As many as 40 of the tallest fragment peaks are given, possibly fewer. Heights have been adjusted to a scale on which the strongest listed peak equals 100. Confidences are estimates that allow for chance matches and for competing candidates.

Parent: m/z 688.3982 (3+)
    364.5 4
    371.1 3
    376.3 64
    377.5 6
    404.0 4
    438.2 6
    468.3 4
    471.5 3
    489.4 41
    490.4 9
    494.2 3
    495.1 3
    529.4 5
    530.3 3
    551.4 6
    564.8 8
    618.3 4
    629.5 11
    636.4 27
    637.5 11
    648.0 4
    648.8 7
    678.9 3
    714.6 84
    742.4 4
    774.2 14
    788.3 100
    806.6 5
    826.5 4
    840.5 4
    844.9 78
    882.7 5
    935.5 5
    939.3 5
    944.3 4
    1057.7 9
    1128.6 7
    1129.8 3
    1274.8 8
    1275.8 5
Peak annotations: 376.3 is y1 +K(+229.16) | 489.4 is y2 +L | 636.4 is y3 +F | 806.6 is y4 +K(+42.01) | 404.0 is y4^2 | 935.5 is y5 +E | 468.3 is y5^2 | 742.4 is b5 | 1057.7 is b8 +SDI | 529.4 is b8^2 | 1128.6 is b9 +A | 564.8 is b9^2 | 714.6 is b11^2 +EK(+42.01) | 788.3 is b12^2 +F | 844.9 is b13^2 +L | 471.5 is y2-H2O | 551.4 is y7-H2O^2 | 629.5 is b10^2 or b4 | 377.5 is y1+i | 490.4 is y2+i | 637.5 is y3+i
Shortlist:
1. (+229.16)-VQDGLSDIAEK(+42.01)FLK(+229.16) - firm, 99%
Modifications: a TMT 6/10/11-plex tag on the N-terminus, acetylation on K11 and a TMT 6/10/11-plex tag on K14; Mass error: +0.6 ppm; Intensity explained: 84%; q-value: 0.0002; Source protein: Transcriptional regulator ATRX (ATRX, P46100); Taxon: Homo sapiens; Order not shown by the fragments: V1-L5, S6-I8

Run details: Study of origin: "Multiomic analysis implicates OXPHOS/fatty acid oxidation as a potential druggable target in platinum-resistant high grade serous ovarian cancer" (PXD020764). The origin of the sample is Homo sapiens. The sample: material: cells; health: high grade serous ovarian cancer; extract: acetyl-lysine peptide enrichment (acetylome); multiplexed conditions: cell line pairs (platinum-sensitive and resistant), carboplatin 8 h, 24 h or vehicle, plus bridge channel. enzyme=trypsin. Precursors were fragmented using CID; instrument: Orbitrap Fusion. The fragment scans are low resolution (about ±0.5 m/z).